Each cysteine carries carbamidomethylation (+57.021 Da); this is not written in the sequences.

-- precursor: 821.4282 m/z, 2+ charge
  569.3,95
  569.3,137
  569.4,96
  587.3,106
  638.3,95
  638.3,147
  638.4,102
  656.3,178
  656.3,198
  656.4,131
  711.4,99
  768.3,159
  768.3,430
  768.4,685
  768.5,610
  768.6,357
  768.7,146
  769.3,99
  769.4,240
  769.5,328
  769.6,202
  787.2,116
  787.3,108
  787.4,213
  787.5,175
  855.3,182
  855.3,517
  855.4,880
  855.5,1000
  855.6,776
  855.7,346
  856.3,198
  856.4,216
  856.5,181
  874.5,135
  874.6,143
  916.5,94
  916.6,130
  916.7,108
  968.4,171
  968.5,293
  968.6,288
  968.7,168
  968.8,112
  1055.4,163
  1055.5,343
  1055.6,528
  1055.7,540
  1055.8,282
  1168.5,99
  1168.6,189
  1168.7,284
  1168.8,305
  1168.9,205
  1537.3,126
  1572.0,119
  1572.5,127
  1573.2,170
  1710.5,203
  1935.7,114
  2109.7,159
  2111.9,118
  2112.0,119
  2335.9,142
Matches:
1. GTDSLLSISGFNGFVK, 90%
Mods: none
Molecular formula: C74H116N18O24
Precursor mass error: +0.5 ppm
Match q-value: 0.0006
Neutral mass: 1640.842 Da
Cleavage: one end was not made by the enzyme
Order taken from the database: G1-L5, F11-K16
Identified fragments:
  569.3,95 unknown
  569.3,137 b6-H2O
  569.4,96 unknown
  587.3,106 b6
  638.3,95 unknown
  638.3,147 unknown
  638.4,102 unknown
  656.3,178 unknown
  656.3,198 b7-H2O
  656.4,131 unknown
  711.4,99 y6
  768.3,159 unknown
  768.3,430 unknown
  768.4,685 y7
  768.5,610 unknown
  768.6,357 unknown
  768.7,146 unknown
  769.3,99 unknown
  769.4,240 unknown
  769.5,328 unknown
  769.6,202 b8-H2O
  787.2,116 unknown
  787.3,108 unknown
  787.4,213 b8
  787.5,175 unknown
  855.3,182 unknown
  855.3,517 unknown
  855.4,880 unknown
  855.5,1000 y8
  855.6,776 unknown
  855.7,346 unknown
  856.3,198 unknown
  856.4,216 unknown
  856.5,181 unknown
  874.5,135 unknown
  874.6,143 b9
  916.5,94 unknown
  916.6,130 unknown
  916.7,108 unknown
  968.4,171 unknown
  968.5,293 y9
  968.6,288 unknown
  968.7,168 unknown
  968.8,112 unknown
  1055.4,163 unknown
  1055.5,343 unknown
  1055.6,528 unknown
  1055.7,540 y10
  1055.8,282 unknown
  1168.5,99 unknown
  1168.6,189 unknown
  1168.7,284 unknown
  1168.8,305 y11
  1168.9,205 unknown
  1537.3,126 unknown
  1572.0,119 unknown
  1572.5,127 unknown
  1573.2,170 unknown
  1710.5,203 unknown
  1935.7,114 unknown
  2109.7,159 unknown
  2111.9,118 unknown
  2112.0,119 unknown
  2335.9,142 unknown

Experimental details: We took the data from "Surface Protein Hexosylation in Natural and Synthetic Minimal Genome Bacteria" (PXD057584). Organisms in this study: Mycoplasmoides genitalium G37 and Mycoplasma mycoides subsp. capri str. GM12. Sample conditions: strain: JCVI-Syn3A; material: membrane-enriched cell fraction; genotype: synthetic minimal genome; medium: SP4 medium with 3 mg/mL maltose; time: stationary phase; extract: trypsin/Lys-C digest, C18 cleanup. Proteins were subjected to digestion with trypsin. Acquisition was done on LTQ Orbitrap Velos Pro. Fragments were measured at unit resolution, so match them within 0.5 m/z.